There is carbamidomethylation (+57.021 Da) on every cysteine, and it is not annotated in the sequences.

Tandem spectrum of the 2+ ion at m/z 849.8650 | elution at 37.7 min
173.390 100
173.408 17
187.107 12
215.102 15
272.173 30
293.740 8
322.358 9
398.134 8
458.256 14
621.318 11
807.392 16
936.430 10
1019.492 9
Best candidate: DVANDTM[Oxidation]EWYWPR
Assignment confidence: 0.99
Molecular formula: C76H103N19O24S
Monoisotopic mass: 1697.7144 Da
Explained intensity: 42%
Bond coverage: 6 of 12
Source protein: Acetolactate synthase (ilvB1, A0A0D8FW45)
Protein positions: 162-174
Residues whose order the peaks leave open: D1-V2, A3-M7, P12-R13
Peak annotations:
173.390 100 ?
173.408 17 ?
187.107 12 a(2)
215.102 15 b(2)
272.173 30 y(2)
293.740 8 ?
322.358 9 ?
398.134 8 ?
458.256 14 y(3)
621.318 11 y(4)
807.392 16 y(5)
936.430 10 y(6)
1019.492 9 ?

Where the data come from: Sample organism: Ferrimicrobium acidiphilum DSM 19497. Conditions of this sample: run type: fraction series; strain: DSM 19497; material: cells; fraction: basic reverse phase fraction 08. The sample was digested using trypsin. Instrument: Orbitrap Fusion (fragmentation by HCD).